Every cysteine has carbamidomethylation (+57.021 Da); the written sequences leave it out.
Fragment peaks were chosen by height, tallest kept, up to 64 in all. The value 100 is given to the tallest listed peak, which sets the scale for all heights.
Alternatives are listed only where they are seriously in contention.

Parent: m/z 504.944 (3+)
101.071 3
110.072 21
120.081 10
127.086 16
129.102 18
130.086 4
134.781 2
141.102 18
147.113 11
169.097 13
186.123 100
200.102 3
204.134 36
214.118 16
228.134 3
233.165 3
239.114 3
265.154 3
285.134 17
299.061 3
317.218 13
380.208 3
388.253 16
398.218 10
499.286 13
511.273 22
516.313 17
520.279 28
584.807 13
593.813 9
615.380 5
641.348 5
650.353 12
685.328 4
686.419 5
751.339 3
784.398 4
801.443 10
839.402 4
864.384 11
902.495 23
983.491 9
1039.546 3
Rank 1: NVLFHTDAVQAIGK
Confidence in the match: almost certain
Formula: C68H109N19O20; Matched intensity: 82%; Precursor neutral mass: 1511.810 Da
Labelled peaks: 101.071 [immonium Q]; 110.072 [immonium H]; 120.081 [immonium F]; 129.102 [y1-H2O]; 130.086 [y1-NH3]; 147.113 [y1]; 186.123 [a2]; 200.102 [int(QA)]; 204.134 [y2]; 214.118 [b2]; 228.134 [int(VQ)]; 239.114 [int(HT)]; 285.134 [int(FH)]; 317.218 [y3]; 388.253 [y4]; 398.218 [int(LFH)]; 499.286 [y5-NH3]; 511.273 [y10-H2O++]; 516.313 [y5]; 520.279 [y10++]; 584.807 [y11-H2O++]; 593.813 [y11++]; 615.380 [y6]; 641.348 [y12-H2O++]; 650.353 [y12++]; 686.419 [y7]; 801.443 [y8]; 902.495 [y9]; 1039.546 [y10]

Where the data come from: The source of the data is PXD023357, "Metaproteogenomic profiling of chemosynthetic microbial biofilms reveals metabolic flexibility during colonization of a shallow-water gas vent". Conditions of this sample: organism: microbial mat metagenome (Epsilon- and Gammaproteobacteria); material: filamentous microbial biofilm; setting: shallow-water marine gas vent, about 3 m depth; extract: total protein, Laemmli buffer and urea, in-gel trypsin digest; method: label-free nanoLC-MS/MS, C18, Q Exactive HF, data-dependent acquisition. Enzyme used for proteolysis: trypsin.